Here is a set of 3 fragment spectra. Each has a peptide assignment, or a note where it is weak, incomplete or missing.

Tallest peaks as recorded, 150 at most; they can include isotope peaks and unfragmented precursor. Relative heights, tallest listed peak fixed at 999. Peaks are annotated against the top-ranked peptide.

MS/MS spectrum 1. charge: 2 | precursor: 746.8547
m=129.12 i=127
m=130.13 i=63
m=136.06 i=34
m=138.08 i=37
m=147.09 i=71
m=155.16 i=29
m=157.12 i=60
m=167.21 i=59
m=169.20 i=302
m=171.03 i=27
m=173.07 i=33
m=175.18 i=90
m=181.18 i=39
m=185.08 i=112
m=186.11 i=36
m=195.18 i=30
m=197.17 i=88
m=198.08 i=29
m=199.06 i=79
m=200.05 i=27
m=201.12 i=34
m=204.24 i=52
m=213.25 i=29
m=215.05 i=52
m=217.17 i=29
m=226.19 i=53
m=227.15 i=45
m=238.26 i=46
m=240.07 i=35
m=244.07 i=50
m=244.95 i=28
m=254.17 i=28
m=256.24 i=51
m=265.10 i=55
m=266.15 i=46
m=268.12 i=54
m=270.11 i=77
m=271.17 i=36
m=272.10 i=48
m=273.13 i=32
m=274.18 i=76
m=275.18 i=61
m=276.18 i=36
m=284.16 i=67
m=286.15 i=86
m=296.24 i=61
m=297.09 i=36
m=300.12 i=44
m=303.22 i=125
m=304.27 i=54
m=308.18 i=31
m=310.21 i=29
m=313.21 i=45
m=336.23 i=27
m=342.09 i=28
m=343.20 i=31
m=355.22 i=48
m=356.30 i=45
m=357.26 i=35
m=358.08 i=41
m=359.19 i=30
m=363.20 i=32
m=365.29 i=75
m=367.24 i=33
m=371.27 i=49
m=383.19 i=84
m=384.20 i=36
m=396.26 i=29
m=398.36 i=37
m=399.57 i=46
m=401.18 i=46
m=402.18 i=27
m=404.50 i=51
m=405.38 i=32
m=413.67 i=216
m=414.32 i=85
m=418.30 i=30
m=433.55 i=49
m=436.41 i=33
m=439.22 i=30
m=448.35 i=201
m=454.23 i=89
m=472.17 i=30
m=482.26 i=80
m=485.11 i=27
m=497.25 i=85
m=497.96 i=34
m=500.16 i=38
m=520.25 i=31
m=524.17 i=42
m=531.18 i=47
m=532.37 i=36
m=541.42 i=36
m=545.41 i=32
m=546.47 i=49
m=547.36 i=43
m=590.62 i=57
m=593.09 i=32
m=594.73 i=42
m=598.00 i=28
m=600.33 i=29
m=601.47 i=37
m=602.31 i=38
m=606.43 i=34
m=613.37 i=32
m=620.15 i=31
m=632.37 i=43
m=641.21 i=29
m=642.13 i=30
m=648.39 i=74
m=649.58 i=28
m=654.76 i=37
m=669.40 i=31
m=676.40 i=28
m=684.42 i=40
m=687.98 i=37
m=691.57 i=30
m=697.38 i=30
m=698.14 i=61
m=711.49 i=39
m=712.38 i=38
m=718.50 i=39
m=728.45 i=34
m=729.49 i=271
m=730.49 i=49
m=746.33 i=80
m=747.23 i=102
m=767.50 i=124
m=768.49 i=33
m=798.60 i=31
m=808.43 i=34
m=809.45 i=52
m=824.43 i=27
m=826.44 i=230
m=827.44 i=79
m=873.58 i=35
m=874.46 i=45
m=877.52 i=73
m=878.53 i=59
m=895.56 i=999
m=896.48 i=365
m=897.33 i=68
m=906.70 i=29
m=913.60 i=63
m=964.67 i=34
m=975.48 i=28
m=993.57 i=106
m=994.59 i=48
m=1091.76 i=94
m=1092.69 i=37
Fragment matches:
147.09 y1 +K
303.22 y2 +R
418.30 y3 +D
632.37 y5 +TL
729.49 y6 +P
896.48 y7 +S[Phospho]
993.57 y8 +P
497.25 y8 2+
217.17 b2 +ES
129.12 y1-H2O
798.60 y7-H3PO4
895.56 y8-H3PO4
448.35 y8-H3PO4 2+
1091.76 y10-H3PO4
383.19 b4-H2O
482.26 b5-H2O
286.15 b3-H2O or y2-NH3
730.49 y6 M+1
897.33 y7 M+1
Sequence: ESSPVPS[Phospho]PTLDRK
ID confidence: 0.98
Molecular formula: C60H102N17O25P | Calculated monoisotopic mass: 1491.6970 Da | Precursor mass error: -1.5 ppm | Protein: Spectrin beta chain, non-erythrocytic 1 (Sptbn1, Q62261) | Measured neutral mass: 1491.695 Da | Stretches of unproven order: E1-S2, S3-V5, T9-L10

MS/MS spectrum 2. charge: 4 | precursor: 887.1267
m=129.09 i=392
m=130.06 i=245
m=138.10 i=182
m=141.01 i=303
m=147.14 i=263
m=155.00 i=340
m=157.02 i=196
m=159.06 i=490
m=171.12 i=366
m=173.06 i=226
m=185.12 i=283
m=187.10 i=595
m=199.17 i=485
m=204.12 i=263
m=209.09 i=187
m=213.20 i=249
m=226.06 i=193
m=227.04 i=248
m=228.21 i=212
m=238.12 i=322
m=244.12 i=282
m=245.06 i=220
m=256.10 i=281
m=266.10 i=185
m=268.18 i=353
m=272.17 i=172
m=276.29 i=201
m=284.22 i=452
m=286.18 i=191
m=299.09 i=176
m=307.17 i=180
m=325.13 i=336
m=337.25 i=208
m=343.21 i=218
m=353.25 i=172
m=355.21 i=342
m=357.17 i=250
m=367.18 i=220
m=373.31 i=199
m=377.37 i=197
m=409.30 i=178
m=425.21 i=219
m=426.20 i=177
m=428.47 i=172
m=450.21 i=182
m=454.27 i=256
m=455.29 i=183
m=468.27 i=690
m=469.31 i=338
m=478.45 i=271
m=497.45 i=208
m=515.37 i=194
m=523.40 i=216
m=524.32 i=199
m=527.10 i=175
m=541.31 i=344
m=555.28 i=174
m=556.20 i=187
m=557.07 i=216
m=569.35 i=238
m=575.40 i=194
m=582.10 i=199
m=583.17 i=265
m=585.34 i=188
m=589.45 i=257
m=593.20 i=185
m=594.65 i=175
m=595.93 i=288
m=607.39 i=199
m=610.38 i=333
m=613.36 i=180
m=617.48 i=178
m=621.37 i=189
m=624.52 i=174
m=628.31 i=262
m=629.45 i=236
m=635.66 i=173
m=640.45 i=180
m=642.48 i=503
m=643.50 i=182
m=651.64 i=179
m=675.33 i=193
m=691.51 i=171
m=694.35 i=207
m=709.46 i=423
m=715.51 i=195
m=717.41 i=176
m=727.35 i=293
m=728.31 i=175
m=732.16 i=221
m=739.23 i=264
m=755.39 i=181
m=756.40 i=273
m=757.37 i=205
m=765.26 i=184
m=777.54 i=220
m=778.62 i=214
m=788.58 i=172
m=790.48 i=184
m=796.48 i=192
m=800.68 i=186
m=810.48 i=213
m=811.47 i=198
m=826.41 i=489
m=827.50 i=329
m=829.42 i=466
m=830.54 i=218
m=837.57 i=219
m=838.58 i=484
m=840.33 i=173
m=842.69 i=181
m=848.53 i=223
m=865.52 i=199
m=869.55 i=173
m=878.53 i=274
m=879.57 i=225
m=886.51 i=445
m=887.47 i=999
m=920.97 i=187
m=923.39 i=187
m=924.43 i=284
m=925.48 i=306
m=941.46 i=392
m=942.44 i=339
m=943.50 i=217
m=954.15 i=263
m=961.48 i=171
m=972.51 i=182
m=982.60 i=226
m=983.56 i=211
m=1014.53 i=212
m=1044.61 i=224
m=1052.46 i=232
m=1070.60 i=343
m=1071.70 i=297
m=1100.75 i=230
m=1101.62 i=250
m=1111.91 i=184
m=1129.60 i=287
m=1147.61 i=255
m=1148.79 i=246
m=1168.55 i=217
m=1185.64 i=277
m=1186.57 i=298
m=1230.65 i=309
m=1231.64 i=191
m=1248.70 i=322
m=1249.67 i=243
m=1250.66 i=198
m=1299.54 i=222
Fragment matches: none made
Sequence: no reliable match
Measured neutral mass: 3544.478 Da

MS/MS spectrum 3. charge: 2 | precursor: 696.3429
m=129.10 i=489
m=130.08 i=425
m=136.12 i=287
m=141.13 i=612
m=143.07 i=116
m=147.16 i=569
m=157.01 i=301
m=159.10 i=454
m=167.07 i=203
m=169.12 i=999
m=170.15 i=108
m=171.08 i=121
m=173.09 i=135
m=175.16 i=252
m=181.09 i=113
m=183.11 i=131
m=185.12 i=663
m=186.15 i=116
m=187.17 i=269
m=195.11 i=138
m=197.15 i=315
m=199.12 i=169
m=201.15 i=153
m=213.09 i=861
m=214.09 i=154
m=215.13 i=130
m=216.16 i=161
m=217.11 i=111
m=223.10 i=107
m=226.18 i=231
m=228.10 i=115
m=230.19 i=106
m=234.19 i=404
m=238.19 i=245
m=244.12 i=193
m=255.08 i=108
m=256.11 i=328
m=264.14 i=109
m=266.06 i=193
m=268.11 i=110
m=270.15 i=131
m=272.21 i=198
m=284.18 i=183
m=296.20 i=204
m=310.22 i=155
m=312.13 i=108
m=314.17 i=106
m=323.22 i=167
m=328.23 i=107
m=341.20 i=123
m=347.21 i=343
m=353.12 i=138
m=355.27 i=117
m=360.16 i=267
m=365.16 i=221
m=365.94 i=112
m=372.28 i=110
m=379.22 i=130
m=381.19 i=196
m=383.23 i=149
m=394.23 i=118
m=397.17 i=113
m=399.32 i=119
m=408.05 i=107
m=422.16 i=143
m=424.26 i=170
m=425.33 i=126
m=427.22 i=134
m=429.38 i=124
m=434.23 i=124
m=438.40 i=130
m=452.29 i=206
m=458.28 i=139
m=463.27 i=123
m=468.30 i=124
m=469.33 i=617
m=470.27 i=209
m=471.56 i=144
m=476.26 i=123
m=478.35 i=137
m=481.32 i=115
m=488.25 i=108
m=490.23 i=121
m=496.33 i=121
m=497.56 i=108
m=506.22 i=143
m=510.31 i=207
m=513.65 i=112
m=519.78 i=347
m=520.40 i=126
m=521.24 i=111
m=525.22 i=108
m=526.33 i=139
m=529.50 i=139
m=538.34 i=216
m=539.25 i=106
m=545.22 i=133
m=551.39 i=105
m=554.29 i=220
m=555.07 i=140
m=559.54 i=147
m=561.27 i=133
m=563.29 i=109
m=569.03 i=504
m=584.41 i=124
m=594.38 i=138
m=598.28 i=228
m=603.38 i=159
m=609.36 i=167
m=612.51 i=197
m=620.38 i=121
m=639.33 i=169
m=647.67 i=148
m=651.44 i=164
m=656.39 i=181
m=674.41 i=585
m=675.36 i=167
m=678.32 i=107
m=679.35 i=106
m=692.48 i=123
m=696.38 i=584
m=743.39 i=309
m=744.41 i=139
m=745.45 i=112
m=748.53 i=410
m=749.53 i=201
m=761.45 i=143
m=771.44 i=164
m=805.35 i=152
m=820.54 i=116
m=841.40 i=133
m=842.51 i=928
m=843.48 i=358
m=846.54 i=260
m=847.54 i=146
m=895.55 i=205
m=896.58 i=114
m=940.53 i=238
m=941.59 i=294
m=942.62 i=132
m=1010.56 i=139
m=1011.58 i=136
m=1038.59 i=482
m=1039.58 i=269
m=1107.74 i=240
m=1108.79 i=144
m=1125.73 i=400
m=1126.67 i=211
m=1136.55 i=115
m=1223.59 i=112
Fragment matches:
147.16 y1 +K
234.19 y2 +S
347.21 y3 +L
476.26 y4 +E
674.41 y6 +PT
841.40 y7 +S[Phospho]
940.53 y8 +V
1039.58 y9 +V
1136.55 y10 +P
569.03 y10 2+
1223.59 y11 +S
169.12 b2 +AP
256.11 b3 +S
353.12 b4 +P
452.29 b5 +V
551.39 b6 +V
129.10 y1-H2O
216.16 y2-H2O
458.28 y4-H2O
656.39 y6-H2O
743.39 y7-H3PO4
842.51 y8-H3PO4
941.59 y9-H3PO4
1038.59 y10-H3PO4
519.78 y10-H3PO4 2+
1125.73 y11-H3PO4
238.19 b3-H2O
434.23 b5-H2O
620.38 b7-H3PO4
141.13 a2
228.10 a3
424.26 a5
675.36 y6 M+1
744.41 y7-H3PO4 M+1
843.48 y8-H3PO4 M+1
942.62 y9-H3PO4 M+1
1126.67 y11-H3PO4 M+1
Sequence: APSPVVS[Phospho]PTELSK
ID confidence: 0.95
Molecular formula: C58H99N14O23P | Calculated monoisotopic mass: 1390.6745 Da | Precursor mass error: -2.3 ppm | Protein: SH3 and multiple ankyrin repeat domains protein 2 (Shank2, Q80Z38) | Measured neutral mass: 1390.671 Da | Stretches of unproven order: A1-P2, P8-T9

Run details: The sample under study is from Mus musculus. MS/MS acquired on Orbitrap Fusion Lumos. Expect fragment mass errors of up to 0.5 m/z.